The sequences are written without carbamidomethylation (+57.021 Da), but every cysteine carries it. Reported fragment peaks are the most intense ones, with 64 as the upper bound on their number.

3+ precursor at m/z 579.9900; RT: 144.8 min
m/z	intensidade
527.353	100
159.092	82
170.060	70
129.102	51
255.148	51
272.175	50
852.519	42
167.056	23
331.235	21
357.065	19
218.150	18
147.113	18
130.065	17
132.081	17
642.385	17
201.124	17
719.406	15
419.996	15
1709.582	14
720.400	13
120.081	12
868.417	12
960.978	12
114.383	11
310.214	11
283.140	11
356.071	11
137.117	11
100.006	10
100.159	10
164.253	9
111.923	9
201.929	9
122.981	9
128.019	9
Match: WLDLKDNPLDPVLAK with an M+1 precursor (confidence 90%)
Modified residues: none | Chemical formula: C81H129N19O23 | Monoisotopic mass: 1735.9509 Da | Share of listed intensity explained: 55% | Bonds covered: 7 of 14 | Protein match: Leucine-rich repeat-containing protein 59 (LRRC59, Q96AG4) | Location: 112-126 | Taxon: Homo sapiens
Labelled peaks:
527.353,y5+
159.092,Imm-W
129.102,y1-H2O+
272.175,a2+
852.519,y8+
331.235,y3+
218.150,y2+
147.113,y1+
642.385,y6+
201.124,y2-NH3+
719.406,y13++
868.417,b7-NH3+
310.214,internal PVL

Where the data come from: The sample material stems from Homo sapiens. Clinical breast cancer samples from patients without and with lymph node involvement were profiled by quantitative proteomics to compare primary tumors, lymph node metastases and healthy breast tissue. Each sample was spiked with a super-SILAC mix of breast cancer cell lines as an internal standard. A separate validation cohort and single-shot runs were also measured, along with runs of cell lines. The proteins underwent trypsin digestion. Which fragmentation method? HCD.